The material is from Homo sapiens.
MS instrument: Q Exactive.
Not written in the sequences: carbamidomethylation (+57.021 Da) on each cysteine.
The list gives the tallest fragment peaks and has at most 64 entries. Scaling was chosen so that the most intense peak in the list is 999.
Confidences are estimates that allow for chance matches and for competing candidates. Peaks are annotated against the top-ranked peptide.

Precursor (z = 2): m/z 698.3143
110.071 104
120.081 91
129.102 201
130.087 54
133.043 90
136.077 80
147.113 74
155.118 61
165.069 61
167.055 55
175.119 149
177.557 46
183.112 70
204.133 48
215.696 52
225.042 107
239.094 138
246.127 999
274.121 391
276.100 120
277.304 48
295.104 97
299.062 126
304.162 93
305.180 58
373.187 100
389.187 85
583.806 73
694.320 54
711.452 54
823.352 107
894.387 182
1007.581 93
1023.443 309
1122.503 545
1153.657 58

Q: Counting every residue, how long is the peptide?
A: 11 amino acid residues.

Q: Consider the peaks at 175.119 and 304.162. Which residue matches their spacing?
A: Here the gap is 129.043, a match for glutamate (E) with its residue mass of 129.043.

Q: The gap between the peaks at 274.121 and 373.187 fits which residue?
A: Observed 99.066, residue mass 99.068, matched to valine (V).

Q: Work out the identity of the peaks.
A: {"y1": 175.12, "y2": 304.16, "y5": 694.32, "y6": 823.35, "y7": 894.39, "y8": 1023.44, "y9": 1122.50, "b2": 274.12, "b3": 373.19, "a1": 133.04, "a2": 246.13, "immonium F": 120.08}

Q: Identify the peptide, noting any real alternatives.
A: CIVEAENFEER - 0.99

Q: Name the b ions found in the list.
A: b2 and b3.